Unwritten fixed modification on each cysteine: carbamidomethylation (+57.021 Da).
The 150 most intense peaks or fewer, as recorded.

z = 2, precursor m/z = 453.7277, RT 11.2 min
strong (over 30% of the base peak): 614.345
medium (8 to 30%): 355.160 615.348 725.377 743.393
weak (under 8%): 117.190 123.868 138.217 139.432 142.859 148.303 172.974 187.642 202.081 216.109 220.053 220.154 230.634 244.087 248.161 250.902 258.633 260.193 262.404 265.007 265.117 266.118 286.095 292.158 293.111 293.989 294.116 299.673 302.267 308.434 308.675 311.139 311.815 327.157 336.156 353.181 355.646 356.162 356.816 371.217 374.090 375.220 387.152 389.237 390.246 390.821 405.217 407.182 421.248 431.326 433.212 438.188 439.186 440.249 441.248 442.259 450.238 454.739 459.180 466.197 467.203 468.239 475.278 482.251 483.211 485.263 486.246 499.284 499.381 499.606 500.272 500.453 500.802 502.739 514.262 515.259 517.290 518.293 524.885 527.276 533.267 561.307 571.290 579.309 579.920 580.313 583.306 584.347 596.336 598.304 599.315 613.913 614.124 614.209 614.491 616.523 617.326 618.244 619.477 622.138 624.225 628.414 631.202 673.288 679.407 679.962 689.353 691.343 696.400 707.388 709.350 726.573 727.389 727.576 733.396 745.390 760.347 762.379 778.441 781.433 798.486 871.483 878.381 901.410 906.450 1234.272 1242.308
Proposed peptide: YEPQELK (confidence 0.99)
Elemental formula: C41H63N9O14
Intensity explained: 74%
Bond coverage: 6 of 6
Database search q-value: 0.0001
Source protein: Extracellular serine-rich protein (PDIGIT_LOCUS4173, A0A9W4UA33)
Species: Periconia digitata
Peak assignments:
614.345 → y5
743.393 → y6
615.348 → y5 13C
725.377 → y6-18
355.160 → internal-EPQ
468.239 → internal-PQEL
517.290 → y4
265.117 → a2
499.284 → y4-18
389.237 → y3
293.111 → b2
596.336 → y5-18
500.272 → y4-17
260.193 → y2
518.293 → y4 13C
906.450 → prec
356.162 → internal-EPQ 13C
760.347 → b6
294.116 → b2 13C

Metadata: Organism of origin: Periconia digitata. The digestion used trypsin. Instrument: timsTOF Pro.